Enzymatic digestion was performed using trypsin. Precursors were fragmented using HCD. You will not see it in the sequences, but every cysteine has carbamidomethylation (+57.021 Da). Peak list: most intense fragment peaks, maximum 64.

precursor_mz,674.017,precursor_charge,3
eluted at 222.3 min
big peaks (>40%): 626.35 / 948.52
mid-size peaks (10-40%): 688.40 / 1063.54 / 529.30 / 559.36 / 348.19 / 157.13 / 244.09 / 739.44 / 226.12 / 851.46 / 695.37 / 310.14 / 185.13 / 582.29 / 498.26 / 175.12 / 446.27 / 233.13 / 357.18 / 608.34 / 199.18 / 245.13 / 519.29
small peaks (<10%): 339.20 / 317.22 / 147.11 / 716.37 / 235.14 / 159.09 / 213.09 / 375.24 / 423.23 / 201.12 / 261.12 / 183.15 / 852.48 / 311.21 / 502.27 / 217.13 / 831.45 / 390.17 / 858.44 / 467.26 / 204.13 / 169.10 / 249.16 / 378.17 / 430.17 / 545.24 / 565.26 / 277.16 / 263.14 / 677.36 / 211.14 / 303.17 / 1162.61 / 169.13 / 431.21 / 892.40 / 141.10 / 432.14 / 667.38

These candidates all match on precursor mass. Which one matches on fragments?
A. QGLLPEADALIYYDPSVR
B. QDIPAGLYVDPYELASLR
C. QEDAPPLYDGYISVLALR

Option: B; peptide: QDIPAGLYVDPYELASLR.

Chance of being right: 0.99
Peak identities: 175.12 -> y1, 226.12 -> internal PAG, 244.09 -> b2, 339.20 -> internal IPAG, 357.18 -> b3, 375.24 -> y3, 378.17 -> internal YVD, 390.17 -> internal PYE, 446.27 -> y4, 502.27 -> internal PAGLY, 559.36 -> y5, 565.26 -> b6-NH3, 582.29 -> b6, 667.38 -> a7, 677.36 -> b7-H2O, 688.40 -> y6, 695.37 -> b7, 851.46 -> y7, 858.44 -> b8, 948.52 -> y8, 1063.54 -> y9, 1162.61 -> y10